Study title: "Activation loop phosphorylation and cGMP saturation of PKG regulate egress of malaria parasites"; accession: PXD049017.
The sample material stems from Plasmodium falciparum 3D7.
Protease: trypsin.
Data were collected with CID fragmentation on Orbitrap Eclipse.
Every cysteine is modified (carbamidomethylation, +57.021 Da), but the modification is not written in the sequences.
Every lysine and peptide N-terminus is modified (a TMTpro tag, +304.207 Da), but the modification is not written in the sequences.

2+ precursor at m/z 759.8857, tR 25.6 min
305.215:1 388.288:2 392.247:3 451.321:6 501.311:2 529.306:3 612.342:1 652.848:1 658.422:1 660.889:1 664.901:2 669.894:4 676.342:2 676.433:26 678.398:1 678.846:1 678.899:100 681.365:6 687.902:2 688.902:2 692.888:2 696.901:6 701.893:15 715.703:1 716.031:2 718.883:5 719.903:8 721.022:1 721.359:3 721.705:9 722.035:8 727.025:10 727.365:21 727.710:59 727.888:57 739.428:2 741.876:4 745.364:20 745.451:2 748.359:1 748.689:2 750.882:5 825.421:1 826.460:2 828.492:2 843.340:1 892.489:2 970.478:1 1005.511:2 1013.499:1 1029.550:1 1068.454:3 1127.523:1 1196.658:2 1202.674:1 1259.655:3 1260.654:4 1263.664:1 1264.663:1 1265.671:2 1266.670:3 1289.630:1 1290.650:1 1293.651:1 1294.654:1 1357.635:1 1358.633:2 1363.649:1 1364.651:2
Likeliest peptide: SHM(+15.99)S(+79.97)PQK, probability 0.99
Monoisotopic mass: 1517.7559 Da | Error: +0.6 ppm | Bond coverage: 5 of 6 | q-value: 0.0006 | Protein: Putative histone-lysine N-methyltransferase 1 (SET1, C6KTD2) | Position in protein: 3087-3093 | Organism: Plasmodium falciparum | Precursor neutral mass: 1517.757 Da
Fragment assignments: 451.321 -> y1, 676.433 -> y3, 1127.523 -> y6, 392.247 -> b1, 529.306 -> b2, 676.342 -> b3, 843.340 -> b4, 1068.454 -> b6, 658.422 -> y3-H2O, 745.451 -> y4-H3PO4, 825.421 -> y4-H2O, 892.489 -> y5-H3PO4, 1029.550 -> y6-H3PO4, 612.342 -> b3-CH4SO, 745.364 -> b4-H3PO4, 970.478 -> b6-H3PO4, 501.311 -> a2, 727.888 -> prec-CH4SO^2+, 750.882 -> prec-H2O^2+, 305.215 -> intact tag